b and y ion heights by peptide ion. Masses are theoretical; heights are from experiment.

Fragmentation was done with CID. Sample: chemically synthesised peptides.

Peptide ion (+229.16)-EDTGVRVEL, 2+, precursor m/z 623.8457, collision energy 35
359.213 12 b1
360.213 2 y3
444.743 37 y8^2
474.240 100 b2
493.777 12 b7^2
516.314 4 y4
558.298 79 b8^2
575.287 6 b3
615.382 10 y5
632.309 12 b4
672.404 4 y6
731.377 12 b5
773.452 79 y7
888.479 15 y8

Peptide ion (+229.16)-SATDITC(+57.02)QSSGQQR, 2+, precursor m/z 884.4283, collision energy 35
303.178 2 y2
317.202 11 b1
388.239 11 b2
431.236 2 y3
488.258 2 y4
489.287 6 b3
526.233 3 y9^2
575.290 7 y5
604.314 100 b4
640.288 2 y11^2
662.322 5 y6
717.398 30 b5
726.331 3 y13^2
790.380 10 y7
818.446 24 b6
950.411 20 y8
978.476 10 b7
1051.458 35 y9
1106.535 8 b8
1164.543 74 y10
1193.567 7 b9
1279.570 11 y11
1280.599 7 b10
1337.620 1 b11
1380.617 9 y12
1451.654 14 y13
1465.679 3 b12
1593.738 11 b13

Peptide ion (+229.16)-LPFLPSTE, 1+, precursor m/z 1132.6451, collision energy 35
343.254 12 b1
433.193 21 y4
440.307 3 b2
546.277 6 y5
587.375 35 b3
700.460 100 b4
790.398 37 y7
797.512 2 b5
884.544 7 b6
985.592 11 b7